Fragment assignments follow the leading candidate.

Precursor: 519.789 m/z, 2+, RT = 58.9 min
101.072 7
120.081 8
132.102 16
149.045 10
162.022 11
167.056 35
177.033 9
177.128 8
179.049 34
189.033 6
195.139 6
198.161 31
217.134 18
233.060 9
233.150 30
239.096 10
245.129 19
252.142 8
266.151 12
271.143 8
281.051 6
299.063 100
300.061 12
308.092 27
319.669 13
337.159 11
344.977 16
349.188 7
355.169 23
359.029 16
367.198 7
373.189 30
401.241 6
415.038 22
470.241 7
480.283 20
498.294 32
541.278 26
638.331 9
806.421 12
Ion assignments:
101.072: Q immonium
120.081: F immonium
132.102: y1
217.134: a2
233.150: y2
245.129: b2
266.151: internal-PAP
367.198: internal-PPAT
373.189: b3
401.241: y4
470.241: b4
480.283: y5-H2O
498.294: y5
541.278: b5
638.331: b6
806.421: b8
Proposed peptide: PFQPAPPATL, confident, 99%
Modifications: none | Formula: C50H75N11O13 | Backbone bonds with an ion: 7 of 9 | Source protein: Epsin-1 (Epn1, Q80VP1) | Observed mass: 1037.563 Da | Residues the ladder does not order: P1-F2, P7-A8

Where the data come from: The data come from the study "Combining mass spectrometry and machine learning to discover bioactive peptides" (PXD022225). Sample organism: Mus musculus. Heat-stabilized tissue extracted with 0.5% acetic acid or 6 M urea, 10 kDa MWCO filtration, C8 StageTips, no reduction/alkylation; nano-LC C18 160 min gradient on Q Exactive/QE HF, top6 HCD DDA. The sample: material: brain; strain: C57BL/KS; genotype: Lepr db/+; health: lean control; time: age 15 weeks. The peptides were not produced by a protease digestion step. Fragment ions were generated by HCD.